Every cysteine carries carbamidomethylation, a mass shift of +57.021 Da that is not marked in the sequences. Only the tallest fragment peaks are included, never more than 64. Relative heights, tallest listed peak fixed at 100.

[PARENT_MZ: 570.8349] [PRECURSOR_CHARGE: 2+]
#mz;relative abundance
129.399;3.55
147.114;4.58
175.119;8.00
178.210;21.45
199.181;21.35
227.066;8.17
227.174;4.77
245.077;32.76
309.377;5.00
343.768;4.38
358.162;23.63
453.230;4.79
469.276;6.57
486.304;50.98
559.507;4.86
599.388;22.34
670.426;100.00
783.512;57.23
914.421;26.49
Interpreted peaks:
175.119 → y(1)
486.304 → y(4)
599.388 → y(5)
670.426 → y(6)
783.512 → y(7)
245.077 → b(2)
358.162 → b(3)
469.276 → y(4)-17
227.066 → b(2)-18
453.230 → b(4)-18
199.181 → int II-28
227.174 → int II
ID: EDIIAIPTLR
ID confidence: very high
Also possible: none
Molecular formula: C51H89N13O16
Mass error: +0.2 ppm
Matched intensity: 83%
Bond coverage: 6 of 9
Observed mass: 1139.655 Da

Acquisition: Species in the dataset: Spodoptera frugiperda and Trichoplusia ni. The sample: strain: High Five; material: cells; extract: tryptic peptides, high pH reversed-phase prefractionated; method: MaxQuant Andromeda peak list, HCD FTMS. The proteins had been digested by trypsin. The software merged each recognised isotope cluster into one peak at charge 1.